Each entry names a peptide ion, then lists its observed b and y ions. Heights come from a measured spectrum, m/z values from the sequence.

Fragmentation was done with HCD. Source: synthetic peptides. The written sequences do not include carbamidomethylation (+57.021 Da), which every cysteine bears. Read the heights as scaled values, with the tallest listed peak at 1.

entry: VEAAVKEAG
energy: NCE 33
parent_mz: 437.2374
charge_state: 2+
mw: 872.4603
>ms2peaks
147.076: 0.05 [y2]
229.118: 1.00 [b2]
276.119: 0.02 [y3]
287.663: 0.02 [y6²⁺]
300.155: 0.16 [b3]
371.193: 0.15 [b4]
404.214: 0.81 [y4]
503.282: 0.28 [y5]
574.320: 0.19 [y6]
645.357: 0.53 [y7]
727.398: 0.02 [b7]
774.399: 0.16 [y8]

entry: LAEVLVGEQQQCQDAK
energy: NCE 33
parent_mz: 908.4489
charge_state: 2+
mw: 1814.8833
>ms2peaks
147.113: 0.07 [y1]
185.128: 0.57 [b2]
218.150: 0.14 [y2]
314.171: 0.84 [b3]
333.177: 0.11 [y3]
413.239: 0.72 [b4]
461.235: 0.10 [y4]
503.225: 0.01 [y8²⁺]
526.324: 0.28 [b5]
621.266: 0.33 [y5]
625.392: 0.07 [b6]
645.791: 0.04 [y11²⁺]
682.413: 0.02 [b7]
749.325: 0.18 [y6]
811.456: 0.02 [b8]
877.383: 0.13 [y7]
1005.442: 0.15 [y8]
1134.484: 0.11 [y9]
1191.506: 1.00 [y10]
1290.574: 0.47 [y11]
1403.658: 0.23 [y12]
1502.727: 0.02 [y13]

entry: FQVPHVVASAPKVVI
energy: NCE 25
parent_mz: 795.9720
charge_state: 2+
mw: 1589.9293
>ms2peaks
276.134: 0.57 [b2]
330.239: 0.03 [y3]
375.203: 0.27 [b3]
555.386: 0.16 [y5]
567.309: 0.03 [b11²⁺]
608.874: 0.48 [y12²⁺]
631.356: 0.15 [b12²⁺]
658.408: 0.13 [y13²⁺]
680.890: 1.00 [b13²⁺]
708.383: 0.13 [b6]
713.456: 0.04 [y7]
730.425: 0.83 [b14²⁺]
784.493: 0.07 [y8]
807.451: 0.10 [b7]
878.488: 0.09 [b8]
883.561: 0.09 [y9]
965.520: 0.06 [b9]
982.630: 0.06 [y10]
1036.557: 0.37 [b10]
1216.741: 0.35 [y12]
1261.705: 0.05 [b12]
1315.810: 0.05 [y13]

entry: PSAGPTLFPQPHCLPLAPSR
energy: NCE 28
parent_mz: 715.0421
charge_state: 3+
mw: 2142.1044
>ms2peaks
175.119: 0.07 [y1]
185.092: 0.37 [b2]
256.129: 0.31 [b3]
313.151: 0.33 [b4]
320.692: 0.02 [y6²⁺]
359.204: 0.23 [y3]
410.203: 0.13 [b5]
430.241: 0.09 [y4]
511.251: 0.06 [b6]
525.779: 0.06 [y9²⁺]
543.325: 0.02 [y5]
574.306: 0.69 [y10²⁺]
615.817: 0.15 [b12²⁺]
624.335: 0.25 [b7]
640.378: 0.95 [y6]
686.861: 1.00 [y12²⁺]
695.832: 0.25 [b13²⁺]
752.374: 0.19 [b14²⁺]
753.462: 0.24 [y7]
760.396: 0.74 [y13²⁺]
771.404: 0.22 [b8]
816.938: 0.18 [y14²⁺]
867.461: 0.17 [y15²⁺]
868.456: 0.03 [b9]
913.492: 0.41 [y8]
915.988: 0.66 [y16²⁺]
944.499: 0.59 [y17²⁺]
980.017: 0.44 [y18²⁺]
996.515: 0.21 [b10]
1023.533: 0.35 [y19²⁺]
1050.551: 0.09 [y9]
1147.604: 0.40 [y10]
1372.715: 0.46 [y12]
1519.784: 0.06 [y13]

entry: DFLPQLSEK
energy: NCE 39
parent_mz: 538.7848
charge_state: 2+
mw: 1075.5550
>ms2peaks
147.113: 0.10 [y1]
263.103: 0.66 [b2]
276.155: 0.05 [y2]
351.195: 0.20 [y6²⁺]
363.187: 0.26 [y3]
476.271: 0.36 [y4]
604.330: 0.12 [y5]
701.383: 1.00 [y6]
814.467: 0.13 [y7]

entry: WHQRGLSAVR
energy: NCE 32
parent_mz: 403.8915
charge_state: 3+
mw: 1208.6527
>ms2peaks
175.119: 0.35 [y1]
274.187: 0.06 [y2]
324.146: 0.11 [b2]
333.167: 0.01 [b5²⁺]
345.224: 0.08 [y3]
379.735: 0.08 [y7²⁺]
432.257: 0.25 [y4]
443.764: 0.69 [y8²⁺]
452.204: 0.02 [b3]
512.294: 1.00 [y9²⁺]
545.341: 0.04 [y5]
602.362: 0.14 [y6]

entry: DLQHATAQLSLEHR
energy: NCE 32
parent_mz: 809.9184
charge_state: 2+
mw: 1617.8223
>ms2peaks
175.119: 0.38 [y1]
229.118: 0.19 [b2]
312.178: 0.50 [y2]
357.177: 0.13 [b3]
433.212: 0.02 [b8²⁺]
441.220: 0.12 [y3]
494.236: 0.47 [b4]
554.305: 0.10 [y4]
563.304: 0.04 [y10²⁺]
565.273: 0.43 [b5]
631.834: 0.78 [y11²⁺]
641.337: 0.29 [y5]
666.321: 0.19 [b6]
695.863: 0.06 [y12²⁺]
737.358: 0.07 [b7]
752.405: 0.12 [y13²⁺]
754.421: 0.24 [y6]
865.416: 0.14 [b8]
882.479: 0.31 [y7]
953.516: 0.51 [y8]
978.500: 0.07 [b9]
1054.564: 0.97 [y9]
1065.532: 0.04 [b10]
1125.601: 1.00 [y10]
1262.660: 0.35 [y11]
1307.659: 0.04 [b12]

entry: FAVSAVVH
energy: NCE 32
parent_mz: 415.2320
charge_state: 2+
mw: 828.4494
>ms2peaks
156.077: 1.00 [y1]
219.113: 0.60 [b2]
255.145: 0.57 [y2]
354.214: 0.08 [y3]
425.251: 0.08 [y4]
512.283: 0.37 [y5]
611.351: 0.27 [y6]
682.388: 0.12 [y7]

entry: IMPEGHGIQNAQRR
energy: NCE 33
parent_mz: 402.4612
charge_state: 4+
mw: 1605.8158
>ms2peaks
175.119: 0.35 [y1]
245.132: 0.08 [b2]
258.144: 0.02 [y6³⁺]
322.683: 0.02 [y5²⁺]
360.532: 0.12 [y9³⁺]
379.539: 0.08 [y10³⁺]
386.712: 0.07 [y6²⁺]
422.553: 0.04 [y11³⁺]
454.904: 0.34 [y12³⁺]
471.765: 0.50 [y8²⁺]
540.294: 0.26 [y9²⁺]
568.805: 1.00 [y10²⁺]
633.327: 0.83 [y11²⁺]
638.809: 0.03 [b12²⁺]
681.853: 0.14 [y12²⁺]
772.417: 0.02 [y6]
885.501: 0.01 [y7]
942.523: 0.02 [y8]